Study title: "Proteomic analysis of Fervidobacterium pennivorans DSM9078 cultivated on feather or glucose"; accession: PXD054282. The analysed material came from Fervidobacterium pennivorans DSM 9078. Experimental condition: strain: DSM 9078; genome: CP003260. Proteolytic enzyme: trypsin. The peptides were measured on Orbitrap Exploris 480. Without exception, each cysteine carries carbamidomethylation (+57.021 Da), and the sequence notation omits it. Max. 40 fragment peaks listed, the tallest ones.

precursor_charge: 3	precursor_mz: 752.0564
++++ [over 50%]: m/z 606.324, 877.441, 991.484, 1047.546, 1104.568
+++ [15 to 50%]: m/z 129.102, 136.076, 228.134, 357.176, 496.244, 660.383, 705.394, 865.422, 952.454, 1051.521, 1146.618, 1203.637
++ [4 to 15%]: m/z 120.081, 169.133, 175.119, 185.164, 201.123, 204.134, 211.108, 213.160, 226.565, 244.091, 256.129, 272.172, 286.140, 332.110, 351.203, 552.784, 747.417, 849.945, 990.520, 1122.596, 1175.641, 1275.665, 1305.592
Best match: RIYNLSEDLVVSCVPSAFGK
ID confidence: very high
Alternative assignments: none
Elemental formula: C100H160N26O31S
Precursor mass error: +0.5 ppm
Intensity explained: 64%
Cleavages seen: 11 of 19
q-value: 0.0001
From protein: Uncharacterized protein (Ferpe_1672, H9UDY7)
Species: Fervidobacterium pennivorans
Labelled peaks: 120.081 (Imm-F), 129.102 (y1-H2O+), 136.076 (Imm-Y), 185.164 (internal LV-CO), 201.123 (internal LS), 204.134 (y2+), 213.160 (internal LV), 228.134 (internal NL), 256.129 (internal PSA), 332.110 (internal SED), 351.203 (y3+), 496.244 (b8++), 552.784 (b9++), 606.324 (y6+), 660.383 (b5+), 705.394 (y7+), 747.417 (b6+), 865.422 (y8+), 952.454 (y9+), 991.484 (b8+), 1051.521 (y10+), 1104.568 (b9+), 1175.641 (a10+), 1203.637 (b10+)